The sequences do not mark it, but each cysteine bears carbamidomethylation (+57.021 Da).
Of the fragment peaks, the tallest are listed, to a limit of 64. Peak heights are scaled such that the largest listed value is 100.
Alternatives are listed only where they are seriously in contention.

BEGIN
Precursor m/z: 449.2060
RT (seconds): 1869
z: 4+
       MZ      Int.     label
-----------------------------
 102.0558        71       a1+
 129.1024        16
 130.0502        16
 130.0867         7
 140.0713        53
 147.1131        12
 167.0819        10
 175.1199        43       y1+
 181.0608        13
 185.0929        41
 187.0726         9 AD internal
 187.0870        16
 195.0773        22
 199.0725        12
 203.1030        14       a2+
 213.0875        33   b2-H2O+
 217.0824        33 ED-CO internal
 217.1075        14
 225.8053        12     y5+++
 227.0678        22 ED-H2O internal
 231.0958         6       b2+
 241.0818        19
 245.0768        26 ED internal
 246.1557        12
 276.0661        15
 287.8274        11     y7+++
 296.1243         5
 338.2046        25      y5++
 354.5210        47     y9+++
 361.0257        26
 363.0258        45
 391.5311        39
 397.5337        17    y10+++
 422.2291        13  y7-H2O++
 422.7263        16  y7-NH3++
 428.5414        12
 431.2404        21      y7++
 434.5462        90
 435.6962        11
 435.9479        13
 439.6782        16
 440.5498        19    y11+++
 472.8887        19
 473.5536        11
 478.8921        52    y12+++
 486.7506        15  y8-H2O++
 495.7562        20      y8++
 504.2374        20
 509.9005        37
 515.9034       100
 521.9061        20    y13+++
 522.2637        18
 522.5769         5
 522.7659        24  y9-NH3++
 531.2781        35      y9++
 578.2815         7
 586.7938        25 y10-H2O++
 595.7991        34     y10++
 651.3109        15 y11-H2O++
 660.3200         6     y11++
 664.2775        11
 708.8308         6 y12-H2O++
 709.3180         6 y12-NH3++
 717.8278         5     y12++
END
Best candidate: ETEDEEAEADRTSRR
ID confidence: 99%
PTMs: none; Molecular formula: C68H112N24O33; Error: +7.0 ppm; Bonds covered: 9 of 14; Measured neutral mass: 1792.795 Da

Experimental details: The sample material stems from Homo sapiens. Experimental condition: material: colorectal tissue, microdissected cells (FFPE); clinical group: adenoma. Digestion protease: trypsin. The data were collected using HCD fragmentation.